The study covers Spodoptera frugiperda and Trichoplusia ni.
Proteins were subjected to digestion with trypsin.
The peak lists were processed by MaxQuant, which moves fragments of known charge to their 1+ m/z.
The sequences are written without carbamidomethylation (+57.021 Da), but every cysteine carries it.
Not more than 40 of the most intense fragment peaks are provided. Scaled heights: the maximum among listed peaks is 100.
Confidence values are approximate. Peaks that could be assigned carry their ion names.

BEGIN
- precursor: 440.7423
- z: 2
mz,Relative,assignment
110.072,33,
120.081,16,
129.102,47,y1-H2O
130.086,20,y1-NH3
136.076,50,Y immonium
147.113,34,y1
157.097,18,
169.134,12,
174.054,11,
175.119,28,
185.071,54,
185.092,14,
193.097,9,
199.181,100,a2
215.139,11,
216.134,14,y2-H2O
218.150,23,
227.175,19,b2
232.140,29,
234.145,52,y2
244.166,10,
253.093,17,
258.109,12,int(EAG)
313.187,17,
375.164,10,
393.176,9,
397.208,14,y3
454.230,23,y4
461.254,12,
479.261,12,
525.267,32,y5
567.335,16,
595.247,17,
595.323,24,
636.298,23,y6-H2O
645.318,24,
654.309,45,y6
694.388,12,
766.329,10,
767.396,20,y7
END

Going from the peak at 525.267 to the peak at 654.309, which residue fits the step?
Taking the difference yields 129.042, in agreement with glutamate (E), residue mass 129.043.

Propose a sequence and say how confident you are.
LLEAGYSK
Assignment confidence: 0.99

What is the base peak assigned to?
It is a2 at m/z 199.181: the first 2 residues (LL), charge 1+, minus CO.

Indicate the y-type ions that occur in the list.
y1, y2, y3, y4, y5, y6 and y7.

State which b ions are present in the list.
b2.